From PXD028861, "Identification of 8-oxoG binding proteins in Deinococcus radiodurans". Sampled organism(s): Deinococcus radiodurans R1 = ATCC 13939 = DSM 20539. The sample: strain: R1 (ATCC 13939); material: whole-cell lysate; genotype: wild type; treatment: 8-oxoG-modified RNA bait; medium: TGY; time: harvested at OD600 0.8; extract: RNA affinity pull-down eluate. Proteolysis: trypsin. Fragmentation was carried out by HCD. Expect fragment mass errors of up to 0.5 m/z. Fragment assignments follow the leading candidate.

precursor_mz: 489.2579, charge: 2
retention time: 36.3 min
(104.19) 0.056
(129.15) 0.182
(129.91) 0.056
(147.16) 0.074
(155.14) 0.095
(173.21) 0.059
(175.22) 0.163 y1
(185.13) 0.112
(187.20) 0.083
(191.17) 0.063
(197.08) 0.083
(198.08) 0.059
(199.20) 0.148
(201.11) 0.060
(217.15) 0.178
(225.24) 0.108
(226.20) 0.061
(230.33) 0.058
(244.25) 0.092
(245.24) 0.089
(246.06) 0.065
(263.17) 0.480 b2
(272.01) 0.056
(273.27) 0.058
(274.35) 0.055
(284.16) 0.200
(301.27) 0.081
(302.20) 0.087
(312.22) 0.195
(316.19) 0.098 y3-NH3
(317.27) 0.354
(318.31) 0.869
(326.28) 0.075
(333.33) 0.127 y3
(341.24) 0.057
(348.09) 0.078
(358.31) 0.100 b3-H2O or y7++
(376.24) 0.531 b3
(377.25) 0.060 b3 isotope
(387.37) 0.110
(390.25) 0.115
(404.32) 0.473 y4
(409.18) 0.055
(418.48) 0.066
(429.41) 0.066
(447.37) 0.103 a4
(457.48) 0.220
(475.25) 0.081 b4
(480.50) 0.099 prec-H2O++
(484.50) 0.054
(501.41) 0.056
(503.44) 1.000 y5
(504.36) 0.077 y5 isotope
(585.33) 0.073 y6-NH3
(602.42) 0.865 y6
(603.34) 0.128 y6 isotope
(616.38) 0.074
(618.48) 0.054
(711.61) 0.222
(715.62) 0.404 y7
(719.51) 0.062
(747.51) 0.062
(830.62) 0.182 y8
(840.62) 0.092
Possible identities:
1. M[Oxidation]DLVVAGTR, probability 99%
Mods: oxidation on M1; Molecular formula: C40H72N12O14S; Theoretical neutral mass: 976.5012 Da; Backbone bonds with an ion: 7 of 8; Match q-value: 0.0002; Organism: Deinococcus radiodurans